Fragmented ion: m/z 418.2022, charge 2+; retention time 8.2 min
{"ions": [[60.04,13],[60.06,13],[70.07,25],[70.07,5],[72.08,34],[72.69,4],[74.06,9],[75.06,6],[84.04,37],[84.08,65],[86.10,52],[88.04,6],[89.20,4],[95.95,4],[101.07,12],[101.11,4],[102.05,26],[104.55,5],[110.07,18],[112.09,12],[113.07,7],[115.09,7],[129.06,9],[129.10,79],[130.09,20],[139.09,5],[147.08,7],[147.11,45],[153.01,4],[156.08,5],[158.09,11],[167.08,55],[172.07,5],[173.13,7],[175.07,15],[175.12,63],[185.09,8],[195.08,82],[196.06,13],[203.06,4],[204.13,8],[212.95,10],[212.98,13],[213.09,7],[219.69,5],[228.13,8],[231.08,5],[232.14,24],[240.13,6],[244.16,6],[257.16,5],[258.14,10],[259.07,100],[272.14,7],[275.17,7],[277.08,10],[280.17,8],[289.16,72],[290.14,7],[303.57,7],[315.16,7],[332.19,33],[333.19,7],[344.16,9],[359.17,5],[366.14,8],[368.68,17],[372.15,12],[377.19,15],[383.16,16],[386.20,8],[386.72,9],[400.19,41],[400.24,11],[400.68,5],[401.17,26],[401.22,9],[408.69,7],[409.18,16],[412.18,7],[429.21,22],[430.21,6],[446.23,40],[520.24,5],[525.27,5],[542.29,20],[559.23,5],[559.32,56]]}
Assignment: EM[Oxidation]LNGQK
How sure: secure, 98%
Modified residues: oxidation on M2
Molecular formula: C33H58N10O13S
Calculated mass: 834.3906 Da
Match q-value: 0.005
Observed mass: 834.390 Da
Assigned peaks: 259.07 b2-H2O; 129.10 y1-H2O; 84.08 K-NH3 immonium; 559.32 y5; 86.10 L/I immonium; 147.11 y1; 446.23 y4; 84.04 E-H2O immonium; 332.19 y3; 102.05 a1; 429.21 y4-NH3; 130.09 y1-NH3; 542.29 y5-NH3; 101.07 Q immonium; 372.15 b3-H2O; 258.14 y2-NH3; 277.08 b2; 280.17 y5^2; 213.09 b2-CH4SO; 275.17 y2; 315.16 y3-NH3; 257.16 y2-H2O; 101.11 K immonium

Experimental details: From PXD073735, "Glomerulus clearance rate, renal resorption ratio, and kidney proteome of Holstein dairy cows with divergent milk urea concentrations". Taxonomy: Bos taurus. The proteins had been digested by trypsin. Spectra were acquired on Q Exactive HF.